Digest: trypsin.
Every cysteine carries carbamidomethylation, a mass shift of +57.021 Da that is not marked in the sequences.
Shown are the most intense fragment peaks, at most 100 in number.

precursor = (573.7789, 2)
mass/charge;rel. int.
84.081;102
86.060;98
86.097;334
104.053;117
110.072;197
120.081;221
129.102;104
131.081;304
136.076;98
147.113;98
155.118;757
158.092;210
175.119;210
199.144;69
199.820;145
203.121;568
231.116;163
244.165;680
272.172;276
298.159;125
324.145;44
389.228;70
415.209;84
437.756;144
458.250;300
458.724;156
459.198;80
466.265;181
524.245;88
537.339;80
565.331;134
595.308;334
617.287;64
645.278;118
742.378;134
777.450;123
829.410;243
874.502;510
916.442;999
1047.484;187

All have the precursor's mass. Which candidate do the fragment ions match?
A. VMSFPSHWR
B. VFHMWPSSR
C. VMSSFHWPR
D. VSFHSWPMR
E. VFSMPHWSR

(C)
Matches (b and y ions) = 8 for A, 3 for B, 13 for C, 3 for D and 3 for E.

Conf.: 99%
Peak assignments:
916.442,y(7)
203.121,a(2)
595.308,y(4)
458.250,y(3)
272.172,y(2)
829.410,y(6)
120.081,imm(F)
158.092,y(1)-NH3
175.119,y(1)
110.072,imm(H)
1047.484,y(8)
231.116,b(2)
458.724,y(7)(2+)
742.378,y(5)
298.159,y(4)(2+)
104.053,imm(M)
524.245,y(8)(2+)
415.209,y(6)(2+)
459.198,internal SSFH
324.145,internal HW